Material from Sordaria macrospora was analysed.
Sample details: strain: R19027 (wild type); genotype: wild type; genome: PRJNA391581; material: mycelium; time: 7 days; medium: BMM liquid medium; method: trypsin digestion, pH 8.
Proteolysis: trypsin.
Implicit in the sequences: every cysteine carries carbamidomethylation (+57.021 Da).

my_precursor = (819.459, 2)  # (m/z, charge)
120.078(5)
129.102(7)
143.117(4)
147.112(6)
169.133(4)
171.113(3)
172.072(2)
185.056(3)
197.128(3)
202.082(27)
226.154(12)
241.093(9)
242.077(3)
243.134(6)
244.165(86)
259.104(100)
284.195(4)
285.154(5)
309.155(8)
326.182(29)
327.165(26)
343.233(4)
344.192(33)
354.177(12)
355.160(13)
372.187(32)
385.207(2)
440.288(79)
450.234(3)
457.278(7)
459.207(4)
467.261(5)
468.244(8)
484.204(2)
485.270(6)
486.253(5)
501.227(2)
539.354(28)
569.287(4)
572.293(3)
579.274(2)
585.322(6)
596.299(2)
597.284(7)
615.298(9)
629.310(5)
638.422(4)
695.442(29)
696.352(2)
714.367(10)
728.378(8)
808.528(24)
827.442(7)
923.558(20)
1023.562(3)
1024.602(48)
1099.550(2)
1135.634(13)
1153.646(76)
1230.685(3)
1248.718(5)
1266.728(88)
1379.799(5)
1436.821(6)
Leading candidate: SNGIIETDLGVVPVPK, probability 0.99
Monoisotopic mass: 1636.9036 Da; Matched intensity: 86%; Cleavages seen: 14 of 15; Protein: 5'-deoxynucleotidase (SMACR_01136, A0A8S8ZU13); Residues: 12-27; Taxon: Sordaria macrospora; Precursor neutral mass: 1636.903 Da
Marked peaks:
129.102	y(1)-H2O
143.117	internal GI-CO
147.112	y(1)
169.133	internal VP-CO
171.113	internal GI
172.072	internal NG
185.056	b(2)-NH3
197.128	internal VP
202.082	b(2)
226.154	y(2)-H2O
241.093	b(3)-H2O
242.077	b(3)-NH3
243.134	internal IE
244.165	y(2)
259.104	b(3)
284.195	internal GII
285.154	internal NGI
343.233	y(3)
344.192	a(4)
354.177	b(4)-H2O
355.160	b(4)-NH3
372.187	b(4)
385.207	internal DLGV
440.288	y(4)
457.278	a(5)
459.207	internal IETD
467.261	b(5)-H2O
468.244	b(5)-NH3
485.270	b(5)
539.354	y(5)
596.299	b(6)-H2O
597.284	b(6)-NH3
638.422	y(6)
695.442	y(7)
808.528	y(8)
923.558	y(9)
1024.602	y(10)
1099.550	b(11)
1135.634	y(11)-H2O
1153.646	y(11)
1248.718	y(12)-H2O
1266.728	y(12)
1379.799	y(13)
1436.821	y(14)